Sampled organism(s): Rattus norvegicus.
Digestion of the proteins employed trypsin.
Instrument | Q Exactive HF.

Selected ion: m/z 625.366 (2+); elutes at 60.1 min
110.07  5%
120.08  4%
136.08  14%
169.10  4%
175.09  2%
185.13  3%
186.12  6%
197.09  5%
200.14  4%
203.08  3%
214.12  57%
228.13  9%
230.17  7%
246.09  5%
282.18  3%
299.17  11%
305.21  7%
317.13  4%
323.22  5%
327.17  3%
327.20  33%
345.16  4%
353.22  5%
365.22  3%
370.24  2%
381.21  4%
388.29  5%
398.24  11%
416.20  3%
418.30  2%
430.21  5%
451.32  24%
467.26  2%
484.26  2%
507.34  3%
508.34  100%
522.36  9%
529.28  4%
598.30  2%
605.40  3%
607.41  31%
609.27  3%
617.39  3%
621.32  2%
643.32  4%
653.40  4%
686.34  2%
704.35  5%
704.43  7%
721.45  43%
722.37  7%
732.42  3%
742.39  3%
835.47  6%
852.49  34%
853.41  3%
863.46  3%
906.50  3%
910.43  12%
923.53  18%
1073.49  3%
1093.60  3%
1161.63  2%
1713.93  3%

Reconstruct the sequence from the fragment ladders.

Given a precursor m/z of 625.366 and a charge of 2+, the neutral mass equals 1248.717 Da.

From the C-terminus, the y series, with water plus one proton (19.018) as its origin:
y1 451.32: +432.30 = K(+304.21)
y2 508.34: +57.02 = G
y3 607.41: +99.07 = V
y4 721.45: +114.04 = N
y5 852.49: +131.04 = M
y6 923.53: +71.04 = A
Delta (MH+ - last y): 326.19 = a gap of unknown composition

b ladder from the N-terminus, baseline proton = 1.007:
b2 214.12: +213.11 = tentatively G + R, or N + V, order unknown
b3 327.20: +113.08 = L/I
b4 398.24: +71.04 = A
b5 529.28: +131.04 = M
b6 643.32: +114.04 = N
b7 742.39: +99.07 = V
Step from the final b ion to the whole peptide (MH+ - H2O): 489.32 = tentatively G + K(+304.21), order unknown

These steps get as far as {213.11}LAMNVGK[+304.2071], leaving the gaps open. L = Leu or Ile.

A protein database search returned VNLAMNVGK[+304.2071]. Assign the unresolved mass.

VN accounts for the 213.11 gap (calc. 213.111).
Its calculated mass is 1248.718 Da, and the precursor gives 1248.717.

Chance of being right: 0.99
Matched peaks: [(508.34, "y2"), (214.12, "b2"), (721.45, "y4"), (852.49, "y5"), (327.20, "b3"), (607.41, "y3"), (451.32, "y1"), (923.53, "y6"), (398.24, "b4"), (299.17, "internal NLA"), (228.13, "internal NL"), (704.43, "y4-NH3"), (305.21, "whole tag"), (186.12, "a2"), (835.47, "y5-NH3"), (197.09, "b2-NH3"), (246.09, "internal MN"), (430.21, "internal NLAM"), (317.13, "internal AMN"), (345.16, "internal MNV"), (381.21, "b4-NH3"), (200.14, "internal NL-CO"), (529.28, "b5"), (643.32, "b6"), (416.20, "internal AMNV"), (185.13, "internal LA"), (203.08, "internal AM"), (906.50, "y6-NH3"), (742.39, "b7"), (175.09, "internal AM-CO"), (370.24, "a4")]